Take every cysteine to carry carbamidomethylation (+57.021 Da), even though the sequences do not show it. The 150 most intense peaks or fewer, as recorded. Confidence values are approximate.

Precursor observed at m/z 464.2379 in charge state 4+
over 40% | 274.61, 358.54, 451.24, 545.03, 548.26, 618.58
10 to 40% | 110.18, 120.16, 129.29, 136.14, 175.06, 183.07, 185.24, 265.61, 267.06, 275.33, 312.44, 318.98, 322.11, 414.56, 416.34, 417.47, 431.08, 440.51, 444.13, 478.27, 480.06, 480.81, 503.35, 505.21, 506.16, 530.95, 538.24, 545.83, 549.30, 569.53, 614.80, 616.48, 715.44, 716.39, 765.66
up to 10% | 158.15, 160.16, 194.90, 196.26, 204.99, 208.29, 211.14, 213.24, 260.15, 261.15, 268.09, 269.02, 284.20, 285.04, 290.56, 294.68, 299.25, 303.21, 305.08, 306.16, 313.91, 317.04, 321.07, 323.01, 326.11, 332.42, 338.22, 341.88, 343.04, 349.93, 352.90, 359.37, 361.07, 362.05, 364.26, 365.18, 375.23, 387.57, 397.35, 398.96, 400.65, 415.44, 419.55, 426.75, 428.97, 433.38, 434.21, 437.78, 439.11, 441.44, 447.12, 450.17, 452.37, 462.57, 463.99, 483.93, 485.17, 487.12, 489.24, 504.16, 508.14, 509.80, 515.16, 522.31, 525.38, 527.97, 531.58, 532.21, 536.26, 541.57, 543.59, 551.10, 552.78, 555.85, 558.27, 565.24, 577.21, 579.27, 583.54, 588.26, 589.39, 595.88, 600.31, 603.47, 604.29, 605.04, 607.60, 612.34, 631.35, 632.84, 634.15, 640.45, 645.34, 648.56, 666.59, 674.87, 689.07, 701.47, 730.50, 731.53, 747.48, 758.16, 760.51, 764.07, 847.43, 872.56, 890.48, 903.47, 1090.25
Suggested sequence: AGVHISTVHGEFAPEFR
How sure: 99%
Formula: C84H124N24O24; Error: +0.2 ppm; Explained intensity: 30%; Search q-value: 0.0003; Neutral mass: 1852.922 Da; Order taken from the database: A1-H4, T7-G10, E11-F12
Fragment ions:
110.18: immonium H
120.16: immonium F
175.06: y1
183.07: b4^2+
274.61: y4^2+
322.11: y2
365.18: b4
434.21: y3-17
451.24: y3
452.37: y3 isotope
478.27: b5
480.06: b10^2+
545.03: b11^2+ or y9^2+
548.26: y4
549.30: y4 isotope
565.24: b6
618.58: b12^2+

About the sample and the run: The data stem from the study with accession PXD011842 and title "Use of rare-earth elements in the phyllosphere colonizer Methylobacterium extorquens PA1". Biological source: Methylorubrum extorquens PA1. The sample: strain: PA1; material: bacterial cells. Proteolysis was carried out with trypsin. For these measurements the instrument was Orbitrap Fusion and fragmentation was done by HCD. MS2 resolution: low (0.5 m/z tolerance).